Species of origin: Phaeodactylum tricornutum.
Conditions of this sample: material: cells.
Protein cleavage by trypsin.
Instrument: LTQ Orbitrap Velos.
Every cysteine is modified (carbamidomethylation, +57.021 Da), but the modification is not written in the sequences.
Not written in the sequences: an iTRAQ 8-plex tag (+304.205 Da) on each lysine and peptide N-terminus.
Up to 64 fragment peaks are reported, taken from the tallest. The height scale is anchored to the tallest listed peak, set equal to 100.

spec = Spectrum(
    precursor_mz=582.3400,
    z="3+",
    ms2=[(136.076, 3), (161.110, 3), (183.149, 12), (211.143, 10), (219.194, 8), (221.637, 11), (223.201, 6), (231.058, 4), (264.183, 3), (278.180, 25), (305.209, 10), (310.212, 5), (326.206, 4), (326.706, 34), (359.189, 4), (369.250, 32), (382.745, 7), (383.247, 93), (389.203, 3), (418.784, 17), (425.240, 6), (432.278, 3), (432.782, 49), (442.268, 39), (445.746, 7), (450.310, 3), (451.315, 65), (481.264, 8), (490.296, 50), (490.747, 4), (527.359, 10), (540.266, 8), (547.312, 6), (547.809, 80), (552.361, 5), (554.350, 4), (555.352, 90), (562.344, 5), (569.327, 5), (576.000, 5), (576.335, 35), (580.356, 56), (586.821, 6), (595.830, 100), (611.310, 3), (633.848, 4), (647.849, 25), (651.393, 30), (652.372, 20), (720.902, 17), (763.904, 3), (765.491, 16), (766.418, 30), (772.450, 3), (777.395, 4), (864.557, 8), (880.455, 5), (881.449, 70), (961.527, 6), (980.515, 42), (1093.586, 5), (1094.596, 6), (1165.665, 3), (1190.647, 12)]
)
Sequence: HLPIVDDAEK, 0.99
Monoisotopic mass: 1743.9981 Da | Bonds covered: 9 of 9 | Source protein: CBS domain-containing protein (PHATRDRAFT_47178, B7G2R8) | Protein positions: 134-143 | Organism: Phaeodactylum tricornutum | Measured neutral mass: 1743.998 Da
Peak labels: int LP-CO at 183.15, int LP at 211.14, b1++ at 221.64, int DD at 231.06, b2++ at 278.18, whole tag at 305.21, int PIV at 310.21, y3++ at 326.21, b3++ at 326.71, b4++ at 383.25, int PIVD at 425.24, b5++ at 432.78, b1+ at 442.27, y1+ at 451.32, b6++ at 490.30, a2+ at 527.36, int PIVDD at 540.27, b7++ at 547.81, b2+ at 555.35, y2-H2O+ at 562.34, p-H2O+++ at 576.34, y2+ at 580.36, y8-H2O++ at 586.82, y8++ at 595.83, b9++ at 647.85, y3+ at 651.39, y9++ at 652.37, b4+ at 765.49, y4+ at 766.42, b5+ at 864.56, y5+ at 881.45, y6+ at 980.52, y7+ at 1093.59, b7+ at 1094.60, y8+ at 1190.65